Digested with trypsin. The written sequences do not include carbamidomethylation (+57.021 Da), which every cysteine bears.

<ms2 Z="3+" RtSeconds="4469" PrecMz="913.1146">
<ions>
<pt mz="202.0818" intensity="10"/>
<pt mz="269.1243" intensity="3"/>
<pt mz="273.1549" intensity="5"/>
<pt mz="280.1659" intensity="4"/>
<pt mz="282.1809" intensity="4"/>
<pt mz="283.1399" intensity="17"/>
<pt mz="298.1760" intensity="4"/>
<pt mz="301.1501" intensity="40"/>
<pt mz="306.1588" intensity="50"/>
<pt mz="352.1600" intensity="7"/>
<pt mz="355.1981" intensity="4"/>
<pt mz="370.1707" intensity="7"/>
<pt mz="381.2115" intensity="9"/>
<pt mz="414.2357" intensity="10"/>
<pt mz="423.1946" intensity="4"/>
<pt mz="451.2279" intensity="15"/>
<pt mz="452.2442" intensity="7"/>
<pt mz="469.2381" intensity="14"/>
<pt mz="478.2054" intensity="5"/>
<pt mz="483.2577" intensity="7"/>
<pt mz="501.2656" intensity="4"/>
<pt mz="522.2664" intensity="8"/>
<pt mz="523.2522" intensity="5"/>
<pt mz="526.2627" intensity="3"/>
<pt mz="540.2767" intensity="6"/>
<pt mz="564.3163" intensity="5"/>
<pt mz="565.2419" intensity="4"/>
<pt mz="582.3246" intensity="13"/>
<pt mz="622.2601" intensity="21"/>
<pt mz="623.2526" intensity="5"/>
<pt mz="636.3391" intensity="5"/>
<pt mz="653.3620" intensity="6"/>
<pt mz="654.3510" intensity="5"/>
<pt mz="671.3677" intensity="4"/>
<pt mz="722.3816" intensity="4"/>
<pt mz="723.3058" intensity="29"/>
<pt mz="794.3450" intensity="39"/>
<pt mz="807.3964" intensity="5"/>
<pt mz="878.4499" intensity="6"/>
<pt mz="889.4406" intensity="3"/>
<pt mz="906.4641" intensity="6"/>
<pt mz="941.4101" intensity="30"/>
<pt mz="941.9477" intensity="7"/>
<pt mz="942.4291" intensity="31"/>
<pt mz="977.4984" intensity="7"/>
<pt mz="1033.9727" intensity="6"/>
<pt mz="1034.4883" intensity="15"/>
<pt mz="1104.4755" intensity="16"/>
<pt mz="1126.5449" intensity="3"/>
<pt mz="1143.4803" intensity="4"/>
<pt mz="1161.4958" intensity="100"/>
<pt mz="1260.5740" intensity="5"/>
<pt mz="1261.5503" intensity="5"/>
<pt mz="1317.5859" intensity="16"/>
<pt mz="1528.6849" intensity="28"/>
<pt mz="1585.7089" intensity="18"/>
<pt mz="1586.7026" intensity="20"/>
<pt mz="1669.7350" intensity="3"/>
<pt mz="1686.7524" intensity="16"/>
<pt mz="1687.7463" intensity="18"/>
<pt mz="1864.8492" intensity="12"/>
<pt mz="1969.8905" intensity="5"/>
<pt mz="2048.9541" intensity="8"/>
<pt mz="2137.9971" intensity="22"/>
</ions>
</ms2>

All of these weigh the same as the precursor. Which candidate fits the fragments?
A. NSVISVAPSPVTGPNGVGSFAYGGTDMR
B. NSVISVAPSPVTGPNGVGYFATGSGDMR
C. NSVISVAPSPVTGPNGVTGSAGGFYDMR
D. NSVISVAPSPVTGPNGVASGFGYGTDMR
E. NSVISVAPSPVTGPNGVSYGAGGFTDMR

B, namely NSVISVAPSPVTGPNGVGYFATGSGDMR.

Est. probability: 0.99
Fragment matches: 202.0818 b2, 269.1243 internal GPN, 273.1549 a3, 280.1659 internal PVT-H2O, 283.1399 b3-H2O, 298.1760 internal PVT, 301.1501 b3, 306.1588 y2, 355.1981 internal SVAP, 370.1707 internal TGPN, 381.2115 internal PSPV, 414.2357 b4, 478.2054 y4, 483.2577 b5-H2O, 501.2656 b5, 565.2419 y5, 582.3246 b6-H2O, 622.2601 y6, 653.3620 b7-H2O, 654.3510 b7-NH3, 671.3677 b7, 723.3058 y7, 794.3450 y8, 941.4101 y9, 941.9477 y19++, 1033.9727 y21++, 1104.4755 y10, 1143.4803 y11-H2O, 1161.4958 y11, 1260.5740 y12, 1317.5859 y13, 1528.6849 y15, 1585.7089 y16, 1586.7026 y16 iso1, 1669.7350 y17-NH3, 1686.7524 y17, 1687.7463 y17 iso1, 1864.8492 y19-H2O, 1969.8905 y20, 2048.9541 y21-H2O, 2137.9971 y22